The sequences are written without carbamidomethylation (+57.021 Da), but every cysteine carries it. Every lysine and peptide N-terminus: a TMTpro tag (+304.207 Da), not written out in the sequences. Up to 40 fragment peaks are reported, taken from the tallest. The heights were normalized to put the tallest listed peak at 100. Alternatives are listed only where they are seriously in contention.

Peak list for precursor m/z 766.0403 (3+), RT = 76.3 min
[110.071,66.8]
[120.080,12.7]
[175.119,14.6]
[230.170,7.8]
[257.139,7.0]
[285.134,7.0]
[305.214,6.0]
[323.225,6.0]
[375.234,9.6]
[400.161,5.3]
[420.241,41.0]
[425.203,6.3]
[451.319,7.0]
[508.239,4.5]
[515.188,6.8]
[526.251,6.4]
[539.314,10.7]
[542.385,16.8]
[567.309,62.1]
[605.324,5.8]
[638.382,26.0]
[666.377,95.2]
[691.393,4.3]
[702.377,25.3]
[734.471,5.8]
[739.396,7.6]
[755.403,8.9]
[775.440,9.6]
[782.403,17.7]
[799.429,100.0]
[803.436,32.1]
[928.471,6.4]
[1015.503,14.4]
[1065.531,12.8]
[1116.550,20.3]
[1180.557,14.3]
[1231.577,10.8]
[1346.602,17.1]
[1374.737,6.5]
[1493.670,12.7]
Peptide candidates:
  DFVHFDDTSEPPTETVR, confident
Chemical formula: C95[13C]7H151N23[15N]2O35; Calculated monoisotopic mass: 2295.0980 Da; Bond coverage: 14 of 16; Taxon: Bos taurus; Observed mass: 2295.099 Da
Matched peaks:
mz,ion
110.071,imm(H)
120.080,imm(F)
175.119,y1
257.139,HF-CO internal
285.134,HF internal
305.214,tag ion
375.234,y3
400.161,HFD internal
420.241,b1
425.203,EPPT internal
515.188,HFDD internal
526.251,PPTET internal
539.314,a2
567.309,b2
605.324,y5
638.382,a3
666.377,b3
702.377,y6
775.440,a4
782.403,y7-NH3
799.429,y7
803.436,b4
928.471,y8
1015.503,y9
1065.531,b6
1116.550,y10
1180.557,b7
1231.577,y11
1346.602,y12
1493.670,y13

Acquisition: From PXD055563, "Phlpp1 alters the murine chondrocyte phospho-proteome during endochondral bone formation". Biological source: Mus musculus. The sample: material: chondrocytes; extract: total protein (unenriched); fraction: 02. Digestion enzyme: trypsin. Run on Orbitrap Fusion Lumos.